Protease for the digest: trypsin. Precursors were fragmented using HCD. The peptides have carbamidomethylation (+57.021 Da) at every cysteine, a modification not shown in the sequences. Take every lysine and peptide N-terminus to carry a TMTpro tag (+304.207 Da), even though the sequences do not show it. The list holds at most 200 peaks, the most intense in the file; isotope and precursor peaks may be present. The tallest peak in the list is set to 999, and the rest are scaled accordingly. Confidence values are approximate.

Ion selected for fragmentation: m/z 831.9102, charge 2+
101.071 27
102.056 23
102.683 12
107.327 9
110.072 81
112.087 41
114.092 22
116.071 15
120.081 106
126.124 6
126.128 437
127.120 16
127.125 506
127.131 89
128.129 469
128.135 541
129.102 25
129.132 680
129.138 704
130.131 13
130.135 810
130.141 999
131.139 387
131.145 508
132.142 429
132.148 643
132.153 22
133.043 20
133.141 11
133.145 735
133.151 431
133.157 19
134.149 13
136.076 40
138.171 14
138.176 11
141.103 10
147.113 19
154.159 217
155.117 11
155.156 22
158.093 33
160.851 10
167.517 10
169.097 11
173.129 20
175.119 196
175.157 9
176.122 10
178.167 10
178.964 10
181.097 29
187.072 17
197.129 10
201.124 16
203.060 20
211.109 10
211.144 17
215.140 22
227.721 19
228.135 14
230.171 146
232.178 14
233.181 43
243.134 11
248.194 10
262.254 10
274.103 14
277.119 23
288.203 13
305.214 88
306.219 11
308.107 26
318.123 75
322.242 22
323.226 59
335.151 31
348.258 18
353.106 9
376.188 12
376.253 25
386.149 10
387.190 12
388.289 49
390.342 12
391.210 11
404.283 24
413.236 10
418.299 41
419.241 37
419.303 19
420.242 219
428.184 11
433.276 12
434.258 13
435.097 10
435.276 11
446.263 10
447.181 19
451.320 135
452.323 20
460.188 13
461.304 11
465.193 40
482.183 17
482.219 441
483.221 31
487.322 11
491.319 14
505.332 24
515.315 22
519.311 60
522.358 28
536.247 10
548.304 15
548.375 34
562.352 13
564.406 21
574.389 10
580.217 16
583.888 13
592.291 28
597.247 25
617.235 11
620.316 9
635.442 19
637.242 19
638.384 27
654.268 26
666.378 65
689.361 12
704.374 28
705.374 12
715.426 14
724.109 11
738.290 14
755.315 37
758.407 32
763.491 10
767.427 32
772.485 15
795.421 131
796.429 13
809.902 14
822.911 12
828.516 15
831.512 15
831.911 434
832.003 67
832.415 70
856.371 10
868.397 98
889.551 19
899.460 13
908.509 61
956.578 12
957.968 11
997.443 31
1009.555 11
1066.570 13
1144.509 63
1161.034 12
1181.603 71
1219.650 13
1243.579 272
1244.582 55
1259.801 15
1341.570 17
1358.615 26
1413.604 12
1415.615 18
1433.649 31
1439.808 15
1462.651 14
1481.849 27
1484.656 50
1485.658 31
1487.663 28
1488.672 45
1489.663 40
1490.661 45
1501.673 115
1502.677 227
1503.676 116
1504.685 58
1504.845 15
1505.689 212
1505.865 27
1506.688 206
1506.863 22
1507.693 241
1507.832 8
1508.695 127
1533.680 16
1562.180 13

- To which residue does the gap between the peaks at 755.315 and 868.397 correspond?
  A residue mass of 113.084, that of leucine or isoleucine (L/I), matches the observed gap of 113.082.

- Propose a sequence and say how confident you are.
  DVFELTGDFCR
Confidence: confident, 99%

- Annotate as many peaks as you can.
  [(175.119, "y1"), (335.151, "y2"), (482.219, "y3"), (597.247, "y4"), (654.268, "y5"), (755.315, "y6"), (868.397, "y7"), (997.443, "y8"), (1144.509, "y9"), (1243.579, "y10"), (420.242, "b1"), (519.311, "b2"), (666.378, "b3"), (795.421, "b4"), (908.509, "b5"), (1009.555, "b6"), (1066.570, "b7"), (1181.603, "b8"), (158.093, "y1-NH3"), (318.123, "y2-NH3"), (465.193, "y3-NH3"), (580.217, "y4-NH3"), (637.242, "y5-NH3"), (738.290, "y6-NH3"), (491.319, "a2"), (638.384, "a3"), (767.427, "a4"), (822.911, "precursor-H2O++"), (831.911, "precursor++"), (197.129, "internal LT-H2O"), (215.140, "internal LT"), (243.134, "internal EL"), (274.103, "internal TGD"), (277.119, "internal FE"), (308.107, "internal FC"), (376.188, "internal VFE"), (387.190, "internal LTGD"), (102.056, "imm E"), (112.087, "imm R-NH3"), (120.081, "imm F"), (133.043, "imm C(cam)"), (305.214, "cleaved tag"), (126.124, "reporter ion"), (126.128, "reporter ion"), (127.120, "reporter ion"), (127.125, "reporter ion"), (127.131, "reporter ion"), (128.129, "reporter ion"), (128.135, "reporter ion"), (129.132, "reporter ion"), (129.138, "reporter ion"), (130.131, "reporter ion"), (130.135, "reporter ion"), (130.141, "reporter ion"), (131.139, "reporter ion"), (131.145, "reporter ion"), (132.142, "reporter ion"), (132.148, "reporter ion"), (132.153, "reporter ion"), (133.141, "reporter ion"), (133.145, "reporter ion"), (133.151, "reporter ion"), (133.157, "reporter ion"), (134.149, "reporter ion"), (176.122, "y1 M+1"), (306.219, "cleaved tag M+1"), (483.221, "y3 M+1"), (796.429, "b4 M+1"), (832.415, "precursor++ M+1"), (1244.582, "y10 M+1")]